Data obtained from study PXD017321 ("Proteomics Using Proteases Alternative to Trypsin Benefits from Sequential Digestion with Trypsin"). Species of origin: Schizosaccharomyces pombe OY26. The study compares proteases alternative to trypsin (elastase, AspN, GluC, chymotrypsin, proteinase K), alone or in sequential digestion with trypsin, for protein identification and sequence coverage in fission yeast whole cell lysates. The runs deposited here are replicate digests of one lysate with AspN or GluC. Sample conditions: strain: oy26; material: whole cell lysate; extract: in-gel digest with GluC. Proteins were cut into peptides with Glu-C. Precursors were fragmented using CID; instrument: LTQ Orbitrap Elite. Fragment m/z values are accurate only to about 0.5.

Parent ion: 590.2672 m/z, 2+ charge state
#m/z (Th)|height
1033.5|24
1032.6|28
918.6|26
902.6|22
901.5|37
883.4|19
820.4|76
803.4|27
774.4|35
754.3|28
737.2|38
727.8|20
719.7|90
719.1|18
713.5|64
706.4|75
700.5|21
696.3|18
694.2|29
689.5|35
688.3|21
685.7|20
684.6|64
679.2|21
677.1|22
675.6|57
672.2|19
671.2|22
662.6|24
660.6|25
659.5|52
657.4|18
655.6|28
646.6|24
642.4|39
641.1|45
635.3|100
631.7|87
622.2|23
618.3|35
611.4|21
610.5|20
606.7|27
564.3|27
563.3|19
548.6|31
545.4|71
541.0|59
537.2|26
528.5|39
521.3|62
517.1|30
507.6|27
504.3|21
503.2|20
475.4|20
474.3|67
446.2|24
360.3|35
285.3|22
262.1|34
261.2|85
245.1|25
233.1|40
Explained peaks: 521.3 [y5]; 635.3 [y6]; 706.4 [y7]; 820.4 [y8]; 261.2 [b2]; 360.3 [b3]; 474.3 [b4]; 545.4 [b5]; 659.5 [b6]; 774.4 [b7]; 918.6 [b9]; 1032.6 [b10]; 245.1 [y2-NH3]; 503.2 [y5-H2O]; 688.3 [y7-H2O]; 803.4 [y8-NH3]; 233.1 [a2]; 475.4 [b4 isotope]; 660.6 [b6 isotope]
Possible peptides:
* LFVNANDGSNE | 0.99
Theoretical neutral mass: 1178.5204 Da
Intensity explained: 38%
Backbone bonds with an ion: 8 of 10
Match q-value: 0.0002
Measured neutral mass: 1178.520 Da
Order not shown by the fragments: L1-F2, G8-S9